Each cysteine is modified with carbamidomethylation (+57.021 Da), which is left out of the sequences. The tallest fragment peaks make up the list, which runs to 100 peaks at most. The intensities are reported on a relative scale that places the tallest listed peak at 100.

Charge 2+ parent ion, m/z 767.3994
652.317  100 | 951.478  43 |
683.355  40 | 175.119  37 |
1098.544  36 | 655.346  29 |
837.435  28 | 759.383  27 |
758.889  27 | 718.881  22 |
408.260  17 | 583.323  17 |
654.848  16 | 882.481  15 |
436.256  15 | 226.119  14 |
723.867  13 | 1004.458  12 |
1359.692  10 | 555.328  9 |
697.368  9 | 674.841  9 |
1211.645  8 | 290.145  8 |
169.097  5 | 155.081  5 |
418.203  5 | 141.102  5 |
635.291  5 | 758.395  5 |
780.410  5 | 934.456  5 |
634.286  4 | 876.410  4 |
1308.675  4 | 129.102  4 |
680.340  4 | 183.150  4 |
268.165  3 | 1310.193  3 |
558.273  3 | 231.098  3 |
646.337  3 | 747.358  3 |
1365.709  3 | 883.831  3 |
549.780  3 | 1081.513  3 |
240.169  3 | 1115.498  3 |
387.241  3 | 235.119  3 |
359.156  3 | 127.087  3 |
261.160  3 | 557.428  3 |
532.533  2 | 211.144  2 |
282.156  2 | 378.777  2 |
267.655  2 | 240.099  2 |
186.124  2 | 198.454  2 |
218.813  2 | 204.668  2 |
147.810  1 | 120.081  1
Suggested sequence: PAGPLFNGKPHQDR (confidence 0.99)
Theoretical neutral mass: 1532.7848 Da
Error: -0.4 ppm
Bonds covered: 12 of 13
Protein: Lipase member H (LIPH, Q8WWY8)
Protein positions: 179-192
Taxon: Homo sapiens
Stretches of unproven order: P10-H11
Matched peaks: 175.119 -> y1, 290.145 -> y2, 418.203 -> y3, 652.317 -> y5, 780.410 -> y6, 837.435 -> y7, 951.478 -> y8, 1098.544 -> y9, 549.780 -> y9++, 1211.645 -> y10, 1308.675 -> y11, 654.848 -> y11++, 1365.709 -> y12, 683.355 -> y12++, 718.881 -> y13++, 169.097 -> b2, 226.119 -> b3, 436.256 -> b5, 583.323 -> b6, 697.368 -> b7, 882.481 -> b9, 1359.692 -> b13, 680.340 -> b13++, 635.291 -> y5-NH3, 934.456 -> y8-NH3, 1081.513 -> y9-NH3, 646.337 -> y11-NH3++, 674.841 -> y12-NH3++, 141.102 -> a2, 408.260 -> a5, 555.328 -> a6, 758.395 -> prec-H2O++, 758.889 -> prec-NH3++, 127.087 -> internal GP-CO, 155.081 -> internal GP, 183.150 -> internal PL-CO, 186.124 -> internal GK, 211.144 -> internal PL, 235.119 -> internal PH, 261.160 -> internal LF, 268.165 -> internal GPL, 120.081 -> Imm-F

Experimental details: The sample was obtained from Homo sapiens. The fragmentation method was HCD.